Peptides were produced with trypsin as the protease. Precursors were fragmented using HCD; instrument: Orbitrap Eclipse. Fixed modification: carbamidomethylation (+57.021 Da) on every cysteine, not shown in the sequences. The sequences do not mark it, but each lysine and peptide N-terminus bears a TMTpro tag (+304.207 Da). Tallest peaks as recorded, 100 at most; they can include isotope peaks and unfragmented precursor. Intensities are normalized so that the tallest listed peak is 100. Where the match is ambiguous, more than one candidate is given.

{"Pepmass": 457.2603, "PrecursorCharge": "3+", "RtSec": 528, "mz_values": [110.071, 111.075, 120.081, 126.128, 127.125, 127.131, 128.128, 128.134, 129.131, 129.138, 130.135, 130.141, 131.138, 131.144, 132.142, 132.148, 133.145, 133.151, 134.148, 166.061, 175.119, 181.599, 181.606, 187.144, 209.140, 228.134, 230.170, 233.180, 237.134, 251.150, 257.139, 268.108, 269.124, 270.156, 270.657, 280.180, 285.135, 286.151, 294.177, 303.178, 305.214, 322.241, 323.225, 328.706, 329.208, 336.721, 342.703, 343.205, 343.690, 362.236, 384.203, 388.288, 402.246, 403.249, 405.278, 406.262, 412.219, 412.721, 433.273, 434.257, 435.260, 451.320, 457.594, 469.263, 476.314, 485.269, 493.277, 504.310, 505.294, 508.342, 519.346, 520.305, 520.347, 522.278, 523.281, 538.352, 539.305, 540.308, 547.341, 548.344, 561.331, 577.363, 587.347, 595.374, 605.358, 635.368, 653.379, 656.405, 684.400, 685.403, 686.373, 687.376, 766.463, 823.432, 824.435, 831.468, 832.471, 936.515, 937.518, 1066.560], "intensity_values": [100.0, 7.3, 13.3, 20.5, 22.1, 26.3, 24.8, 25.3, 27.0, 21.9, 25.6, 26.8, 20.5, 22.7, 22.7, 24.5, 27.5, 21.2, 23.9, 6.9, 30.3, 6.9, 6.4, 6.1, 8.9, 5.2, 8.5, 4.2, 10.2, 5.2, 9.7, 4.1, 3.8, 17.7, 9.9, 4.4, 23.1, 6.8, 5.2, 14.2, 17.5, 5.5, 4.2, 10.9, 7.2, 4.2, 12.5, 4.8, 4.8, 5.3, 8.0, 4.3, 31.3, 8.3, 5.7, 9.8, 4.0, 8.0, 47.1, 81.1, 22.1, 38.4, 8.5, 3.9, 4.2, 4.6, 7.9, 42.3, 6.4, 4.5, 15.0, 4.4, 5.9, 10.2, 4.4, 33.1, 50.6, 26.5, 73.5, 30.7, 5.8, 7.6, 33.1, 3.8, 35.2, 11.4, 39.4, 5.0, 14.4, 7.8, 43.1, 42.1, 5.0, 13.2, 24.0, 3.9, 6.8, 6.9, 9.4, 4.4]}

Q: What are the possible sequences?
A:
1) EIHFHVQR | high, 99%

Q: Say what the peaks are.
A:
110.071 immonium H
434.257 b1
547.341 b2
539.305 y4
686.373 y5
402.246 y3
548.344 b2 M+1
175.119 y1
133.145 reporter
129.131 reporter
130.141 reporter
540.308 y4 M+1
127.131 reporter
130.135 reporter
128.134 reporter
128.128 reporter
132.148 reporter
134.148 reporter
285.135 internal-HF
132.142 reporter
131.144 reporter
127.125 reporter
435.260 b1 M+1
129.138 reporter
133.151 reporter
131.138 reporter
126.128 reporter
270.156 y4²⁺
305.214 tag ion
519.346 a2
684.400 b3
303.178 y2
120.081 immonium F
823.432 y6
342.703 b3²⁺
237.134 internal-HV
522.278 y4-NH3
270.657 y4²⁺ M+1
406.262 a1
257.139 internal-HF-CO
209.140 internal-HV-CO
403.249 y3 M+1
384.203 internal-FHV
685.403 b3 M+1
111.075 immonium H M+1
936.515 y7
286.151 y2-NH3
520.347 a2 M+1
228.134 internal-VQ
251.150 internal-IH
656.405 a3
343.690 y5²⁺
343.205 b3²⁺ M+1
523.281 y4-NH3 M+1
412.219 y6²⁺
831.468 b4

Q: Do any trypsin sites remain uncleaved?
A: Zero.

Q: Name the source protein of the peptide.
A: Lysocardiolipin acyltransferase 1 (Lclat1, Q3UN02), residues 242 to 249.